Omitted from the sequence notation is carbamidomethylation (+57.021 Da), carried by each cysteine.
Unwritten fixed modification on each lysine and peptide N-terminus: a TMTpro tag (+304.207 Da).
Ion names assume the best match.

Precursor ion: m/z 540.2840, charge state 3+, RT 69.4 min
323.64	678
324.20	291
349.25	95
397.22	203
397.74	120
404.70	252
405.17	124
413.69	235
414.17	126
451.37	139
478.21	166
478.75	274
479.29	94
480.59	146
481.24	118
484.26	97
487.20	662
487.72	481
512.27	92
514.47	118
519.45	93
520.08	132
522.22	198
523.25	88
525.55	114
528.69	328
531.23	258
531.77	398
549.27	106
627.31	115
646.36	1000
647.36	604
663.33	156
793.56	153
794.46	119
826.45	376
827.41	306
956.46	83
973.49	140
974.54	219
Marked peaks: 349.25 [y3], 549.27 [y5], 646.36 [y6], 323.64 [y6^2], 793.56 [y7], 397.22 [y7^2], 956.46 [y8], 663.33 [b4], 826.45 [b5], 973.49 [b6], 487.20 [b6^2]
ID: EAGTYFPSLSSR
ID confidence: 0.90
Modifications: only the fixed ones | Calculated monoisotopic mass: 1617.8323 Da | Matched intensity: 38% | Cleavages seen: 5 of 11 | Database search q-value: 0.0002 | Organism: Streptomyces formicae | Residues the ladder does not order: E1-T4, S8-L9, S10-R12

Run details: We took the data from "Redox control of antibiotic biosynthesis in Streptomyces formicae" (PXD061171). Taxon: Streptomyces formicae. Conditions of this sample: material: whole-cell biomass; medium: SFM agar; time: 5 days growth. The protease here was trypsin. Spectra were recorded on Orbitrap Eclipse using CID fragmentation. Low-resolution MS/MS; allow 0.5 m/z on fragment masses.